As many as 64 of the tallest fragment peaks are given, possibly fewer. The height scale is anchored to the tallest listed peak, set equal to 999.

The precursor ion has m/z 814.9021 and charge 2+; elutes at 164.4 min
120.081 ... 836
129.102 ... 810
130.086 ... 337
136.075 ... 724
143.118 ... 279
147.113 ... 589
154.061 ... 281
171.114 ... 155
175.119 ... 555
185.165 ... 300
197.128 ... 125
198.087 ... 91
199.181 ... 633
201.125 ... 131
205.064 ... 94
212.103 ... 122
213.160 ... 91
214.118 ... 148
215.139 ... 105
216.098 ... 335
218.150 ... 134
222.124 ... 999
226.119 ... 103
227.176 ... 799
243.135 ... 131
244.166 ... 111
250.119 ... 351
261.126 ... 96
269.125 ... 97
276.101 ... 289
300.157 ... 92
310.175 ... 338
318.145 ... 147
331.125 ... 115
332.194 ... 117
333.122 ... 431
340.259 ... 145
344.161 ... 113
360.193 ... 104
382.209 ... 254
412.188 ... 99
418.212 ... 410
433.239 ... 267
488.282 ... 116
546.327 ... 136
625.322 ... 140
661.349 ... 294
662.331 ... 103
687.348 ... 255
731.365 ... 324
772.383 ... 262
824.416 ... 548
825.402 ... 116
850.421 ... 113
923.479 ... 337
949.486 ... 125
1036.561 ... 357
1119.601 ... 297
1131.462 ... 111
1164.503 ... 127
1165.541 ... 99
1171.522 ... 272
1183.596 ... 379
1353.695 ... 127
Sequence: GAM[Oxidation]GIM[Oxidation]LVYDITNAK (prob. 0.99)
PTMs: oxidation on M3 and oxidation on M6 | Elemental formula: C70H117N17O23S2 | Precursor mass error: -3.3 ppm | Measured neutral mass: 1627.790 Da
Fragment assignments: 147.113 [y1], 218.150 [y2], 332.194 [y3], 433.239 [y4], 546.327 [y5], 661.349 [y6], 824.416 [y7], 923.479 [y8], 1036.561 [y9], 1183.596 [y10], 1353.695 [y12], 276.101 [b3], 333.122 [b4], 129.102 [y1-H2O], 130.086 [y1-NH3], 201.125 [y2-NH3], 1119.601 [y10-CH4SO], 212.103 [b3-CH4SO], 269.125 [b4-CH4SO], 382.209 [b5-CH4SO], 318.145 [int. M[Oxidation]GI], 360.193 [int. M[Oxidation]LV], 136.075 [imm Y]

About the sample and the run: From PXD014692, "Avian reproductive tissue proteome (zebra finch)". Species sampled: Taeniopygia guttata. The study characterises the germline-restricted chromosome (GRC) of the zebra finch and tests whether GRC-linked gene paralogs are translated. Testes from seven males and ovaries from two females were analysed by gel-fractionated shotgun proteomics, searching for peptides specific to GRC-linked versus autosomal paralogs. Experimental condition: run type: fraction series; extract: RIPA buffer protein extract, SDS-PAGE in-gel tryptic digest. Protease used: trypsin. Tandem mass spectra were obtained on Q Exactive by means of HCD fragmentation.